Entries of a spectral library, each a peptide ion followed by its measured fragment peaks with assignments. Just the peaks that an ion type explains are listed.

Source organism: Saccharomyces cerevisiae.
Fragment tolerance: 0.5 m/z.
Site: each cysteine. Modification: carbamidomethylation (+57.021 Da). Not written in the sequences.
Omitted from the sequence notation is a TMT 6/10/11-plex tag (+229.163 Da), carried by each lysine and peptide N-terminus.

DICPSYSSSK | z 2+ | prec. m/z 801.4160
345.11	26	b1
430.37	12	a2
458.30	17	b2
590.24	22	a3
618.18	67	b3
637.40	21	y4
984.33	100	y7
985.18	15	y7 isotope
1052.41	9	b7
1144.35	41	y8
1257.52	32	y9
How sure: 0.95